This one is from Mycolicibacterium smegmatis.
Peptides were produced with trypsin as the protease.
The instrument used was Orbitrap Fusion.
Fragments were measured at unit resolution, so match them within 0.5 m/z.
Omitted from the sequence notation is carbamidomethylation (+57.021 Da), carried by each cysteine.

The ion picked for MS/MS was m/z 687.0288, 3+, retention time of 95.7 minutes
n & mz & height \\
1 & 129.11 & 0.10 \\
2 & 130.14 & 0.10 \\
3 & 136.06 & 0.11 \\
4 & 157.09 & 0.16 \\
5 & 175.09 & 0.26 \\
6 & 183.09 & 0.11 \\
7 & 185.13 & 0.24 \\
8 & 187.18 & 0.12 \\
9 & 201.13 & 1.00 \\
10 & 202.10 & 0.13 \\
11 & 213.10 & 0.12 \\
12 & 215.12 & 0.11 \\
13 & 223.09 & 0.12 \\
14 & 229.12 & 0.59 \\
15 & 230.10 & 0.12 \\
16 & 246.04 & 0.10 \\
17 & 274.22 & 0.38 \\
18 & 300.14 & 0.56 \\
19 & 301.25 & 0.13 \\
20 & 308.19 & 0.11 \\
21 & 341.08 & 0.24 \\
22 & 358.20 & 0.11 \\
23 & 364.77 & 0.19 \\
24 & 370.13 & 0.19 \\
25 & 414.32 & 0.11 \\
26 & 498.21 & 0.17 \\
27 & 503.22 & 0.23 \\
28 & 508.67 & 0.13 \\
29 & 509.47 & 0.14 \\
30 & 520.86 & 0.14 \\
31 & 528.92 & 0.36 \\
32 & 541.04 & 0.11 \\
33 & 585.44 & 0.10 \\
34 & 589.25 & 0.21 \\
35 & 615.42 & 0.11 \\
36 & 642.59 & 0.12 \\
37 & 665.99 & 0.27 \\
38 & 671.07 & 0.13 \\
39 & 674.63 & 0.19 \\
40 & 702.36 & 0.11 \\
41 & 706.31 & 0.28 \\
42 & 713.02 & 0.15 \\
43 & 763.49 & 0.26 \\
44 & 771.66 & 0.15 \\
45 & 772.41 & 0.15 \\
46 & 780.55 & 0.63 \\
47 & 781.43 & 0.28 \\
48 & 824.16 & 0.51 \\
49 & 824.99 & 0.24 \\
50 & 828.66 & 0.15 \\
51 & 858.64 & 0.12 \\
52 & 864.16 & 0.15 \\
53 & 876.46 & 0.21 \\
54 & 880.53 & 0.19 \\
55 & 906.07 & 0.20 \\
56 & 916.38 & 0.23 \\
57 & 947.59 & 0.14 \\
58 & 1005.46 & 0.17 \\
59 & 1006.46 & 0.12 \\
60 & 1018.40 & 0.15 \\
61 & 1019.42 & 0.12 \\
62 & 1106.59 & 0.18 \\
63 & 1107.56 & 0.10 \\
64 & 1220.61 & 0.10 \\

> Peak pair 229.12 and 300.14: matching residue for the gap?
The step is 71.02; alanine (A) has residue mass 71.04 and matches it.

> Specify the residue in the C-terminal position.
R = arginine.

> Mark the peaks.
y1 +R 175.09, y3 +WH 498.21, y5 +HA 706.31, y8 +SLV 1005.46, y8++ 503.22, y9 +T 1106.59, y11++ +QL 674.63, y13++ +PD 780.55, y13+++ 520.86, y14++ +S 824.16, y15++ +L 880.53, b2 +DI 229.12, b3 +A 300.14, a2 201.13, y1-H2O or y2++ 157.09, y8 M+1 1006.46, y9 M+1 1107.56

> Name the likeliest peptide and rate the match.
DIALSPDQLTSLVHAWHR [high]

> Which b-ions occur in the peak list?
b2 and b3.

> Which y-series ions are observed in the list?
y1, y3, y5, y8, y9, y11, y13, y14 and y15.

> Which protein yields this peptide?
Haloacid dehalogenase, type II (MSMEI_3369, I7G1X4), residues 78 to 95.

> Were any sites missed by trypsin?
The peptide contains none.